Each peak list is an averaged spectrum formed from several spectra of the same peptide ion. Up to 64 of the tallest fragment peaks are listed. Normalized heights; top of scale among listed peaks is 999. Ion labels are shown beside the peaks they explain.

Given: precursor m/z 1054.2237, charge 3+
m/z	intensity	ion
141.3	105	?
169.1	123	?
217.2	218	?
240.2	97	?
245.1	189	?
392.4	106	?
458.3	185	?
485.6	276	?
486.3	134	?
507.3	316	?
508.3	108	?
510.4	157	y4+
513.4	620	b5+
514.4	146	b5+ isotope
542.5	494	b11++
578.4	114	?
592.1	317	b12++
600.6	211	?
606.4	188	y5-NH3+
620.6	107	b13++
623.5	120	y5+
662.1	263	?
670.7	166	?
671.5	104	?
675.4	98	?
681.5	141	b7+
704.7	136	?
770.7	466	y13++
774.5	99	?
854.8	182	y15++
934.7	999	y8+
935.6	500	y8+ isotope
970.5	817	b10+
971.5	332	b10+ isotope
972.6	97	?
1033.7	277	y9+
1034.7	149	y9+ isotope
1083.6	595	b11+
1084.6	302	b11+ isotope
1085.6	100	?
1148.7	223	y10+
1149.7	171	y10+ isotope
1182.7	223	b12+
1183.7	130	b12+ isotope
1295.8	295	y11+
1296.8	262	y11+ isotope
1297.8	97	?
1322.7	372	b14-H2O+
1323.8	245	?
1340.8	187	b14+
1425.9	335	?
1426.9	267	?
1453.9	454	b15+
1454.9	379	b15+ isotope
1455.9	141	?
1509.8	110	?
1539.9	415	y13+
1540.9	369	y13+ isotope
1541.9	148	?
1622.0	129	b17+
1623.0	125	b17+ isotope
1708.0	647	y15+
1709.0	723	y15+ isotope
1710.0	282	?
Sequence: RDGLAPASSDLVGTLPAPFFDVPTLIESFK (99%)
Mods: none; Molecular formula: C146H226N34O44; Calculated monoisotopic mass: 3159.6492 Da

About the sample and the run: The sample was sourced from Zea mays. Frag. method: HCD. Fragments were measured at unit resolution, so match them within 0.5 m/z.